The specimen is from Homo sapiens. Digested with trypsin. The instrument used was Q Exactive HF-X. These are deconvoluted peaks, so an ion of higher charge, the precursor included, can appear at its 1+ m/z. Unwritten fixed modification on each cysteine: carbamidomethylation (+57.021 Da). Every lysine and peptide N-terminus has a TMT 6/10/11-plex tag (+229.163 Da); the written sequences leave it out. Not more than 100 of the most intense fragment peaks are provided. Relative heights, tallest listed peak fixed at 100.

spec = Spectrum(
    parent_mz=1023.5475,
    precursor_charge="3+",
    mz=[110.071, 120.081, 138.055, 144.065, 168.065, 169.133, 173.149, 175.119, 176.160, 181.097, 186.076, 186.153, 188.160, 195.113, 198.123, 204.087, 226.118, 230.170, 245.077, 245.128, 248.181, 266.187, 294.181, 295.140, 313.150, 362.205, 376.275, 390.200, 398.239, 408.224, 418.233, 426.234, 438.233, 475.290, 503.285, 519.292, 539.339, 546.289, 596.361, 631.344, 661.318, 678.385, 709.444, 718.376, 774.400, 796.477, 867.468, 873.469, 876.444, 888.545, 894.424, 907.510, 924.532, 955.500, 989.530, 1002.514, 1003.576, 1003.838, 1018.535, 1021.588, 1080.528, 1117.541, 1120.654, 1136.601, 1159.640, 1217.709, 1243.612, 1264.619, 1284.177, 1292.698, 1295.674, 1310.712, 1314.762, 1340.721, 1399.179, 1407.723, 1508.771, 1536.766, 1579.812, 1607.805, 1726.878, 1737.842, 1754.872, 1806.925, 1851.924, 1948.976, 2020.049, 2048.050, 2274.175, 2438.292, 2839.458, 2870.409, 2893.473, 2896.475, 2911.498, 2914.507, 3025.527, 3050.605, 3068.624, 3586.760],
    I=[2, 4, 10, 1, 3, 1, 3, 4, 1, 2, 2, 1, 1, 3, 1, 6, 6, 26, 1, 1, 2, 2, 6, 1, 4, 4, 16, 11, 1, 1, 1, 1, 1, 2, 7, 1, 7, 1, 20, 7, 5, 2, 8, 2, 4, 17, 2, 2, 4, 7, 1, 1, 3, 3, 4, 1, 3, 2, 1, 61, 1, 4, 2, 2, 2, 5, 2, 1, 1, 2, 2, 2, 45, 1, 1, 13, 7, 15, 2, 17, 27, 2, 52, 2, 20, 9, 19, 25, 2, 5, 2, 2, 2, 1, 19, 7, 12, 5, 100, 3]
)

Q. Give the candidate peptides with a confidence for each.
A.
1) CLQSGTLFRDEAFPPVPQSLGYK	0.99

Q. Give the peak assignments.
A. y1 at 376.275 | y2 at 539.339 | y3 at 596.361 | y4 at 709.444 | y5 at 796.477 | y6 at 924.532 | y7 at 1021.588 | y8 at 1120.654 | y9 at 1217.709 | y10 at 1314.762 | y20 at 2438.292 | b1 at 390.200 | b2 at 503.285 | b3 at 631.344 | b4 at 718.376 | b6 at 876.444 | b7 at 989.530 | b8 at 1136.601 | b9 at 1292.698 | b10 at 1407.723 | b11 at 1536.766 | b12 at 1607.805 | b13 at 1754.872 | b14 at 1851.924 | b15 at 1948.976 | b16 at 2048.050 | y6-NH3 at 907.510 | y7-H2O at 1003.576 | b13-NH3 at 1737.842 | a1 at 362.205 | a2 at 475.290 | a11 at 1508.771 | a12 at 1579.812 | a13 at 1726.878 | a16 at 2020.049 | prec at 3068.624 | PP internal at 195.113 | PQ-CO internal at 198.123 | PQ internal at 226.118 | DE internal at 245.077 | FP internal at 245.128 | PPV internal at 294.181 | PQS-H2O internal at 295.140 | PQS internal at 313.150 | PQSL internal at 426.234 | PPVPQ internal at 519.292 | Imm-F at 120.081 | intact tag at 230.170

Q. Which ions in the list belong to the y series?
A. y1, y2, y3, y4, y5, y6, y7, y8, y9, y10 and y20.

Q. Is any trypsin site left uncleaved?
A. The number of missed sites is 1: after R9.

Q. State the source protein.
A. Calpain-1 catalytic subunit (CAPN1, P07384), residues 49 to 71.

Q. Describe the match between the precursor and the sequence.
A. We calculate m/z 1023.5475, so the error is 0.0 ppm.